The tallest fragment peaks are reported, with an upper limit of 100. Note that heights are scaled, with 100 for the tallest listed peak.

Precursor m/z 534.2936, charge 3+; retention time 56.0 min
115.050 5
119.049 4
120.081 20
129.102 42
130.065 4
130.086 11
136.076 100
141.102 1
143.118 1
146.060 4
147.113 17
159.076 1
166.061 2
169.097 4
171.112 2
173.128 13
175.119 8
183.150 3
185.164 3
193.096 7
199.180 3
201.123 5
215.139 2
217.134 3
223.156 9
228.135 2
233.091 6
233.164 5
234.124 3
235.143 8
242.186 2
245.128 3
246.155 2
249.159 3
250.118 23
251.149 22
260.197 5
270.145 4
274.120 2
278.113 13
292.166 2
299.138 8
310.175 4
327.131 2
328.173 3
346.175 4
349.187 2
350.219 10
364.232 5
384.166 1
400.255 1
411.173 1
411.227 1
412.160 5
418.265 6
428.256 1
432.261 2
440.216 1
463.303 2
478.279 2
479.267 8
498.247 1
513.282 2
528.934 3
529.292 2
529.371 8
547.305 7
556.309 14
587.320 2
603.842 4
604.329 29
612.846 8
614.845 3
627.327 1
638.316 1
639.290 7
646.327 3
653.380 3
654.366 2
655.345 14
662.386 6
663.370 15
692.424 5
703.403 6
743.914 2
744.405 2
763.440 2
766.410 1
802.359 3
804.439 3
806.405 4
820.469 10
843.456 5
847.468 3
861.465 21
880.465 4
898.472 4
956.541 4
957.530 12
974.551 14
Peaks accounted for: {"y1": 147.113, "y2": 260.197, "y4": 418.265, "y5": 547.305, "y6": 604.329, "y7": 703.403, "y8": 804.439, "y9": 861.465, "y10": 974.551, "y11(2+)": 556.309, "y12(2+)": 612.846, "y13(2+)": 662.386, "y14(2+)": 743.914, "b2": 115.050, "b3": 278.113, "b6": 627.327, "b9": 898.472, "y1-18": 129.102, "y1-17": 130.086, "y2-18": 242.186, "y4-18": 400.255, "y4-17(2+)": 201.123, "y5-18": 529.292, "y9-18": 843.456, "y10-18": 956.541, "y10-17": 957.530, "y10-17(2+)": 479.267, "y12-18(2+)": 603.842, "y13-18(2+)": 653.380, "b9-18": 880.465, "a3": 250.118, "IG-28 internal": 143.118, "GT internal": 159.076, "IG internal": 171.112, "TL internal": 215.139, "LH-28 internal": 223.156, "LH internal": 251.149, "VLH internal": 350.219, "LHI internal": 364.232, "VLHI internal": 463.303, "YVLH internal": 513.282, "Imm-Y": 136.076}
Putative peptide: GGYVLHIGTVGEGTLK
Posterior probability: 99%
Other contenders: nothing close
Theoretical neutral mass: 1599.8621 Da
Precursor mass error: -1.9 ppm
Share of listed intensity explained: 64%
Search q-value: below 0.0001
Source protein: Alanine--tRNA ligase (A0A7M7QGL2)

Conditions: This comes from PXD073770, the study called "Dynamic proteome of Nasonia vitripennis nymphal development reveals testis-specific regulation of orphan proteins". This sample is of Nasonia vitripennis origin. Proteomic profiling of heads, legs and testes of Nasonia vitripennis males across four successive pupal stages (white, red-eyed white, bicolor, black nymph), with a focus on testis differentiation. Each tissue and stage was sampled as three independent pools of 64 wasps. Proteolytic enzyme: trypsin. The mass spectrometer was Q Exactive HF.